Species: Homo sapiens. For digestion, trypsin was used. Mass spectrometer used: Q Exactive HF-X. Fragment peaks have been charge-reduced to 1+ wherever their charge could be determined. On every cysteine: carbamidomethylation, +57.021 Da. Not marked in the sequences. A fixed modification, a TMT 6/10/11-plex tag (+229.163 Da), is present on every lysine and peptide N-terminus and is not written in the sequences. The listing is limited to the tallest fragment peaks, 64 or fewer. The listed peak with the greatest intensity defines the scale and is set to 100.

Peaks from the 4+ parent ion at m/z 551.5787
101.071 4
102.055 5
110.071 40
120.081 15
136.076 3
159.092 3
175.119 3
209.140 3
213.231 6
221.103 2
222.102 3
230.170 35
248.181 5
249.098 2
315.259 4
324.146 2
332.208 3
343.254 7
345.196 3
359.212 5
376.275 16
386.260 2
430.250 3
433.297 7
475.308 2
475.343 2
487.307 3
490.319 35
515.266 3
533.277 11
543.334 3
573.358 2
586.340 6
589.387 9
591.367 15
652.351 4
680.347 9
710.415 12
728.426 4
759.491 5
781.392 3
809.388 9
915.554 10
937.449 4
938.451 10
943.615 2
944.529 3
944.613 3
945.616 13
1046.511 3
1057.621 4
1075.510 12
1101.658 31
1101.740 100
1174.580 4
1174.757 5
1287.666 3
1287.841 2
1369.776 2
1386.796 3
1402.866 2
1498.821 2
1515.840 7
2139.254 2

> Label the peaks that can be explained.
376.28 is y1 +K | 490.32 is y2 +N | 589.39 is y3 +V | 1174.76 is y6 +KEV | 1287.84 is y7 +L | 1402.87 is y8 +D | 359.21 is b1 +E | 586.34 is b3 +VQ | 1386.80 is b8 | 1515.84 is b9 +E | 1369.78 is b8-NH3 | 1498.82 is b9-NH3 | 101.07 is immonium Q | 102.06 is immonium E | 230.17 is whole tag

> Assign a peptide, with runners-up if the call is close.
#1 EVQTNDLKEVVNK (almost certain, 99%)

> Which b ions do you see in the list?
b1, b3, b8 and b9.

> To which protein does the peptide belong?
Small ribosomal subunit protein eS1 (RPS3A, P61247), residues 175 to 187.

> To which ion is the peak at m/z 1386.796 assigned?
Peak m/z 1386.796 -> b8: the first 8 residues (EVQTNDLK), charge 1+.

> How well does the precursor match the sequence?
We calculate m/z 551.5780, so the error is +1.3 ppm.